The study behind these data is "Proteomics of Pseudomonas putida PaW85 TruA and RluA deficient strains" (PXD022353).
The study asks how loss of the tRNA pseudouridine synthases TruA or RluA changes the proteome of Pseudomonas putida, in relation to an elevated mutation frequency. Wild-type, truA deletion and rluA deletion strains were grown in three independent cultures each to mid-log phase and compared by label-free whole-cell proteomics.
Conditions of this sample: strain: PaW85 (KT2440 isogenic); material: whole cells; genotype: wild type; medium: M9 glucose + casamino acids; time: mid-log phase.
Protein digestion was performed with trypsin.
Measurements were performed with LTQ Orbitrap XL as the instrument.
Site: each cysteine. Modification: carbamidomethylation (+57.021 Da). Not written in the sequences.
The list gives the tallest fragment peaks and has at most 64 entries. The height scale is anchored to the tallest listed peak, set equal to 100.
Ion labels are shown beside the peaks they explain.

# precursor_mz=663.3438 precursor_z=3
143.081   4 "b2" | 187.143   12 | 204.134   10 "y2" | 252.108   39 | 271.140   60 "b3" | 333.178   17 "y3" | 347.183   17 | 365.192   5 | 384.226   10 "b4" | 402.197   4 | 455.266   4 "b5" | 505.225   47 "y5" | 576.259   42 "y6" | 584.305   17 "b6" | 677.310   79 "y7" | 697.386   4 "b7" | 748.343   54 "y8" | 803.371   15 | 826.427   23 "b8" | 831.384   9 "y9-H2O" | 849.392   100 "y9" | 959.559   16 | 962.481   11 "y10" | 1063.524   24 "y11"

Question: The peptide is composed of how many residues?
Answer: It contains 20 residues.

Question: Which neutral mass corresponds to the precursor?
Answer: 1987.010 Da [(m/z − 1.00728) × 3].

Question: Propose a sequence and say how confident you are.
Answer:
#1 AAQLAELEVTITATAGDEGK, probability 99%